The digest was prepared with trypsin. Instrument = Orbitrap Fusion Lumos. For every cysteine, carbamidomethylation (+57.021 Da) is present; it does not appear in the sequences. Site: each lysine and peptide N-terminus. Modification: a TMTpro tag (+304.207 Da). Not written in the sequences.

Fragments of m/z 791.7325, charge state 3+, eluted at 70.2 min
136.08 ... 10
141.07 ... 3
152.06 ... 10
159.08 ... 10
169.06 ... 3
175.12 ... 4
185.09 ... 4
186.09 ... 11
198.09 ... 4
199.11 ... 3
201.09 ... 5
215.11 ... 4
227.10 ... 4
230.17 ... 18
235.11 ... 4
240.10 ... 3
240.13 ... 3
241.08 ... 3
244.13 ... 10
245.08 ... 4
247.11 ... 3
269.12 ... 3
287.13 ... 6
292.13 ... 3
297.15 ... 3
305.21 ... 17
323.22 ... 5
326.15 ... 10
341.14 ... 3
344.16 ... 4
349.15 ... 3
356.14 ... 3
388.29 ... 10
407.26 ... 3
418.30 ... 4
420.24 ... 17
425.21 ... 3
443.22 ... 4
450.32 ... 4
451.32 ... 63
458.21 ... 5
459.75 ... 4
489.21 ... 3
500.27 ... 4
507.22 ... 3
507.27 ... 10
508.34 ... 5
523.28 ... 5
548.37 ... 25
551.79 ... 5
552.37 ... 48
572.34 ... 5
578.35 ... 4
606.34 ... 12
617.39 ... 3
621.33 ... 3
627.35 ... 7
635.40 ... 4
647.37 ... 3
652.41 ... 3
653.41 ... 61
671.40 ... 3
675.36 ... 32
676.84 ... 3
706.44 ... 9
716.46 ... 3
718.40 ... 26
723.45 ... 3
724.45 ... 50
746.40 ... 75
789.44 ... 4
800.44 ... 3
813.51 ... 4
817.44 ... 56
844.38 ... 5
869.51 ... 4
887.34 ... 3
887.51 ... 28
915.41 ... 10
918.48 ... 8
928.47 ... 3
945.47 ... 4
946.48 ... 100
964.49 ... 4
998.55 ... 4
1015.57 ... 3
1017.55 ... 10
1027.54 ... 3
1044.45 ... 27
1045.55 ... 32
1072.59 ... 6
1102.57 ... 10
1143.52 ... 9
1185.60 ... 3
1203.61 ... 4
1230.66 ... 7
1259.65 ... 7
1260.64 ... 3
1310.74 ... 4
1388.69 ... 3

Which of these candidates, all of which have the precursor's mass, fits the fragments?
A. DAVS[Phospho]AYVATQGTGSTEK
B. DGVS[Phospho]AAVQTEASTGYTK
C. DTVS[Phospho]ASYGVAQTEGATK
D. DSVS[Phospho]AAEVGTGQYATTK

D, DSVS[Phospho]AAEVGTGQYATTK. b and y ion matches: 2 for A, 3 for B, 3 for C and 15 for D.

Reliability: almost certain, 99%
Fragment assignments:
- 946.48: b7-H3PO4
- 746.40: b5-H3PO4
- 451.32: y1
- 653.41: y3
- 817.44: b6-H3PO4
- 724.45: y4
- 552.37: y2
- 1045.55: b8-H3PO4
- 675.36: b4-H3PO4
- 887.51: y5
- 1044.45: b7
- 305.21: tag ion
- 420.24: b1
- 606.34: b3
- 186.09: internal GQ
- 159.08: internal GT
- 507.27: b2
- 136.08: imm(Y)
- 1102.57: b9-H3PO4
- 915.41: b6
- 706.44: y4-H2O
- 1143.52: b8
- 1230.66: y9
- 287.13: internal TGQ
- 1072.59: y7
- 844.38: b5
- 201.09: internal AE
- 635.40: y3-H2O
- 344.16: internal GTGQ
- 869.51: y5-H2O
- 1203.61: b10-H3PO4
- 235.11: internal YA
- 998.55: y6-NH3
- 578.35: a3
- 1260.64: b11-H3PO4
- 141.07: internal GT-H2O
- 1388.69: b12-H3PO4
- 349.15: internal GQY
- 269.12: internal TGQ-H2O
- 1015.57: y6
- 292.13: internal QY